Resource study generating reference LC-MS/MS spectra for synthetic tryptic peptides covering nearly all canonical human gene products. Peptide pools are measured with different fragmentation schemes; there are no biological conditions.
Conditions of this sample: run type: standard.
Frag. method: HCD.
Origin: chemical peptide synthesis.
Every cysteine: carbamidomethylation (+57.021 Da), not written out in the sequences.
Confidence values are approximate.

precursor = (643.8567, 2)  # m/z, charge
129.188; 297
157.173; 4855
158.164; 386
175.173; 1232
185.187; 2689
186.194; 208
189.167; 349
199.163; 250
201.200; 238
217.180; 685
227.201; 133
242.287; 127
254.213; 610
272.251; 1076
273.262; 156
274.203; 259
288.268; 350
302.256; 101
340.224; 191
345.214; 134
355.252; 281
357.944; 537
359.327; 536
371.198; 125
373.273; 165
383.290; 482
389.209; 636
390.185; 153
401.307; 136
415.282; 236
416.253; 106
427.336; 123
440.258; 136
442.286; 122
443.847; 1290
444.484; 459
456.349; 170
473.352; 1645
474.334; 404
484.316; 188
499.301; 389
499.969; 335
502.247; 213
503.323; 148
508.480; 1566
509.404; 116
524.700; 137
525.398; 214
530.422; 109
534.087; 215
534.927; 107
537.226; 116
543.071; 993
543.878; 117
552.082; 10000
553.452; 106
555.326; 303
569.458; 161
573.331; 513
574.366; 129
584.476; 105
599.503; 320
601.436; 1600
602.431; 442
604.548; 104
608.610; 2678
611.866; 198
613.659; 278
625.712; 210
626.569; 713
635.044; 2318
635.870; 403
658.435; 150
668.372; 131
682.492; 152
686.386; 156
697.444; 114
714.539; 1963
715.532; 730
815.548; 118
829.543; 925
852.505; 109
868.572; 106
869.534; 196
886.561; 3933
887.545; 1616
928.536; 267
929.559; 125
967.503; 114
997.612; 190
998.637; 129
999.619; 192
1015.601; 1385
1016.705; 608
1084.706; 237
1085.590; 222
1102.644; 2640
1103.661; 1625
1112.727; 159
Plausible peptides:
#1 ALSEGDLKNAIR [60%]
#2 anything else [40%]
Peak annotations: {"y(6)-17": 697.444}